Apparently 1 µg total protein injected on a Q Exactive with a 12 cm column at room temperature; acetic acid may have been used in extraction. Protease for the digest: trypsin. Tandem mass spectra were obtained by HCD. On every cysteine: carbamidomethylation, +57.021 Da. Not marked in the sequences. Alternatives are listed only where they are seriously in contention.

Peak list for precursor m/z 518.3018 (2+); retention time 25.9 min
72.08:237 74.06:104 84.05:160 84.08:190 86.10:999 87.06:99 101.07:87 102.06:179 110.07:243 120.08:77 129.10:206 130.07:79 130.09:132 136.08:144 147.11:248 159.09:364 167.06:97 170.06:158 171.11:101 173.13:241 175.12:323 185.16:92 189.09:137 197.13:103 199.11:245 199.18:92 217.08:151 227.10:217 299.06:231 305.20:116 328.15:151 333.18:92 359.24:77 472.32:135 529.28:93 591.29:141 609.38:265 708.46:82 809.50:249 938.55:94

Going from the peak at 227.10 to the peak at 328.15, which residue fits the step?
Gap: 101.05 | Match: threonine (T) | Residue mass: 101.05

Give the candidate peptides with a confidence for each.
PETVHLIAR (0.99)

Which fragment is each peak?
175.12: y(1)+; 359.24: y(3)+; 472.32: y(4)+; 609.38: y(5)+; 305.20: y(5)++; 708.46: y(6)+; 809.50: y(7)+; 938.55: y(8)+; 227.10: b(2)+; 328.15: b(3)+; 199.11: a(2)+; 72.08: immonium V; 74.06: immonium T; 84.05: immonium E-H2O; 86.10: immonium L/I; 102.06: immonium E; 110.07: immonium H

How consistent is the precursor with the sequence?
Calculated m/z 518.3009 implies an error of +1.7 ppm.

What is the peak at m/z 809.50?
m/z 809.50 is assigned as y(7)+, that is, the last 7 residues (TVHLIAR), charge 1+.

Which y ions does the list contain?
y1, y3, y4, y5, y6, y7 and y8.

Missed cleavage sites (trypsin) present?
Zero missed sites.